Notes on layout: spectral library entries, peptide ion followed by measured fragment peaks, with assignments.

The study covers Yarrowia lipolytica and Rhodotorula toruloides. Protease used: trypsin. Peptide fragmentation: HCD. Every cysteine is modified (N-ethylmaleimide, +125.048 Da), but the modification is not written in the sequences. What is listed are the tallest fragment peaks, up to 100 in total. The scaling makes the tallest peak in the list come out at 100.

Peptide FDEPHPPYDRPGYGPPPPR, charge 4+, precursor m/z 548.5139
110.070	8	immonium H
110.077	2	?
120.079	48	immonium F
120.089	3	?
129.101	4	?
136.074	14	immonium Y
147.112	3	?
148.215	5	?
148.228	4	?
157.095	3	?
166.059	4	?
166.084	5	?
175.117	5	y1
178.320	4	?
181.106	5	?
187.070	6	?
207.123	3	?
209.101	18	?
211.143	3	?
217.095	4	?
219.147	6	?
235.115	12	?
235.143	9	?
240.133	4	?
249.158	4	?
256.164	12	?
258.143	5	?
263.101	7	b2
263.137	17	?
265.116	5	?
268.127	4	?
277.151	2	?
286.138	24	?
289.188	3	?
293.111	18	?
305.112	2	?
317.184	9	?
339.200	9	?
340.185	4	?
350.132	23	?
357.210	8	?
364.162	3	internal-EPH
367.196	13	?
369.222	3	y3
385.206	31	?
391.234	3	?
392.179	11	?
404.179	21	?
419.228	8	?
421.206	39	?
427.738	20	?
439.232	3	?
446.225	6	?
449.201	73	?
451.190	2	?
466.276	4	y4
475.255	3	?
477.197	4	?
479.186	5	internal-DEPH
490.244	5	y13+++
502.255	4	?
503.248	17	?
520.274	49	?
522.599	32	y14+++
530.255	9	?
539.781	3	?
562.283	3	?
568.286	13	y15+++
600.634	11	y16+++
604.808	2	y11++
626.254	2	b5
637.646	25	?
643.650	6	y17+++
649.278	5	?
661.308	2	?
675.989	6	?
681.992	54	y18+++
686.338	4	y12++
690.319	3	?
691.325	4	?
698.320	3	?
728.367	4	?
734.869	22	y13++
740.341	2	?
762.367	3	?
772.344	4	?
774.397	2	y14-H2O++
774.880	4	y14-NH3++
783.395	100	y14++
794.412	2	?
814.855	6	b14++
818.384	5	?
819.386	9	?
850.437	9	?
851.925	5	y15++
887.533	25	?
895.446	2	?
900.453	3	y16++
937.486	3	y9
982.439	4	?
Reliability: 99%

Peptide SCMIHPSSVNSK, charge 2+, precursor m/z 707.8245
110.071	10	immonium H
129.102	8	y1-H2O
143.117	9	?
144.418	3	?
147.112	6	y1
161.275	3	?
167.951	4	?
178.308	7	?
178.327	12	?
183.148	70	?
211.143	44	?
227.364	4	?
234.144	6	y2
243.132	5	?
259.090	6	?
276.164	6	?
288.101	11	a2
316.096	23	b2
340.185	41	?
364.352	5	?
369.144	5	?
404.261	29	?
414.272	4	?
415.165	4	?
428.215	8	y8++
441.238	5	?
444.168	4	?
447.136	22	b3
469.229	31	?
486.257	7	?
529.256	6	?
533.305	9	?
538.263	6	?
550.286	5	y10++
560.216	4	b4
593.783	13	?
594.274	5	?
597.287	25	?
602.785	48	?
634.800	13	?
643.804	25	?
647.266	4	?
654.311	8	?
659.327	39	?
664.325	7	?
669.279	9	a5
672.314	5	?
690.320	17	?
697.279	23	b5
698.847	43	?
699.339	38	?
718.372	57	y7
753.328	7	?
761.396	44	?
818.416	100	?
837.416	7	y8-H2O
855.429	27	y8
884.397	6	?
928.461	6	?
929.440	10	?
946.474	51	?
947.445	6	?
1011.440	10	?
1057.502	7	?
1075.516	59	?
1076.485	10	?
1099.541	6	?
1187.551	8	?
1204.558	91	?
1317.647	21	?
Reliability: 99%